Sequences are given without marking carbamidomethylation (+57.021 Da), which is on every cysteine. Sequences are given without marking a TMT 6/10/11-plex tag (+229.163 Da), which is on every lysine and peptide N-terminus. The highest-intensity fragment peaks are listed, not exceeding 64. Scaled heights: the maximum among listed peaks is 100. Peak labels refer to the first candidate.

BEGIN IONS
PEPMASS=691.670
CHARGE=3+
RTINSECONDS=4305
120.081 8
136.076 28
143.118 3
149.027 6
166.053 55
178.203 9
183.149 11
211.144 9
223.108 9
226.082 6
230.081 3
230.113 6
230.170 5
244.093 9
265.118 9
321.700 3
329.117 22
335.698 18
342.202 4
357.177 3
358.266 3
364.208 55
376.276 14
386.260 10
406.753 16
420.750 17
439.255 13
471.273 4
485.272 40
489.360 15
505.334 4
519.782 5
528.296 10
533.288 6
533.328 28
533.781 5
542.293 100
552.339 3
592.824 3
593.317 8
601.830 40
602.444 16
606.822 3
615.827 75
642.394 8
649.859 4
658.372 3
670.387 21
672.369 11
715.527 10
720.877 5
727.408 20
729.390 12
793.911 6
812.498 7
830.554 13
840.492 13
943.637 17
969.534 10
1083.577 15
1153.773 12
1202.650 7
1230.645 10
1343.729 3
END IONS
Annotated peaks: y1 +M[Oxidation] at 166.053; y2 +Y at 329.117; b2 +GV at 386.260; b3 +F at 533.328; b4 +H at 670.387; b4 2+ at 335.698; b5 +G at 727.408; b5 2+ at 364.208; b6 +I at 840.492; b6 2+ at 420.750; b7 +E at 969.534; b7 2+ at 485.272; b8 +N at 1083.577; b8 2+ at 542.293; b9 +F at 1230.645; b9 2+ at 615.827; b10 +I at 1343.729; b10 2+ at 672.369; b11 2+ +N at 729.390; b12 2+ +E at 793.911; y2-CH4SO at 265.118; b8-H2O 2+ at 533.288; b8-NH3 2+ at 533.781; b9-H2O 2+ at 606.822; b11-NH3 2+ at 720.877; a2 at 358.266; a3 at 505.334; a4 at 642.394; a6 at 812.498; a9 at 1202.650; int(EN-H2O) at 226.082; int(EN) at 244.093; int(IEN) at 357.177; immonium F at 120.081; immonium Y at 136.076; tag ion at 230.170
Peptide candidates:
* GVFHGIENFINEASYM[Oxidation] - 0.99
Matched intensity: 71%
Bond coverage: 13 of 15
Neutral mass: 2071.988 Da
Termini: one end was not made by the enzyme

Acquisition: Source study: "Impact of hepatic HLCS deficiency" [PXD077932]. Organism(s): Mus musculus. Experimental condition: run type: fraction series; material: liver; genotype: Hlcs floxed; time: 24 h fasted; tmt mix: eGFP-injected control and iCre-injected Hlcs liver knockout; fraction: 8. Protein digestion was performed with trypsin. Recorded with HCD fragmentation (instrument: Orbitrap Fusion Lumos).